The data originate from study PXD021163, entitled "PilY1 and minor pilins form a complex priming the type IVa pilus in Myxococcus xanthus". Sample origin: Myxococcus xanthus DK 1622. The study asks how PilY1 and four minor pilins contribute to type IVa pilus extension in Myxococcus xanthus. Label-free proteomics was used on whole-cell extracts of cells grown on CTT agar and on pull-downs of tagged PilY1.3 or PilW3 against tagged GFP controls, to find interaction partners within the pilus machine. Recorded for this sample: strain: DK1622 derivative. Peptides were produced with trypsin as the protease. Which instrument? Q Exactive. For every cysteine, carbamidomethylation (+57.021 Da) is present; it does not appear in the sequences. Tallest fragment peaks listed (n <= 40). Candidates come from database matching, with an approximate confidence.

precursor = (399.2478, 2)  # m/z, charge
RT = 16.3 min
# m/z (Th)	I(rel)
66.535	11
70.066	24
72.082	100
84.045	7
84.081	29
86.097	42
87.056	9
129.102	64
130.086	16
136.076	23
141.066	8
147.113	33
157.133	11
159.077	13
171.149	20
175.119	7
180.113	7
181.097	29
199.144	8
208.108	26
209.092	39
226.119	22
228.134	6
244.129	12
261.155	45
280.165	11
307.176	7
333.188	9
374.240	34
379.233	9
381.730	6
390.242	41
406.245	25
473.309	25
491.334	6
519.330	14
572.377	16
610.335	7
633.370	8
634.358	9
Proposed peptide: QPVVINK
Confidence in the match: very high
Not ruled out: none in contention
Chemical formula: C36H64N10O10 | Calculated mass: 796.4807 Da | Error: +0.4 ppm | Backbone bonds with an ion: 5 of 6 | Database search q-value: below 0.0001 | From protein: Peptidyl-prolyl cis-trans isomerase (MXAN_3764, Q1D5X7) | Position in protein: 184-190 | Organism: Myxococcus xanthus | Measured neutral mass: 796.481 Da
What each peak is: 72.082 -> V immonium; 129.102 -> y1-H2O; 261.155 -> y2; 86.097 -> L/I immonium; 390.242 -> parent-H2O²⁺; 209.092 -> b2-NH3; 374.240 -> y3; 147.113 -> y1; 84.081 -> K-NH3 immonium; 208.108 -> b2-H2O; 406.245 -> b4-H2O; 473.309 -> y4; 70.066 -> P immonium; 226.119 -> b2; 171.149 -> int. VV-CO; 572.377 -> y5; 130.086 -> y1-NH3; 519.330 -> b5-H2O; 244.129 -> y2-NH3; 634.358 -> b6-NH3; 87.056 -> N immonium; 633.370 -> b6-H2O; 199.144 -> int. VV; 84.045 -> Q-NH3 immonium; 307.176 -> b3-H2O; 228.134 -> int. IN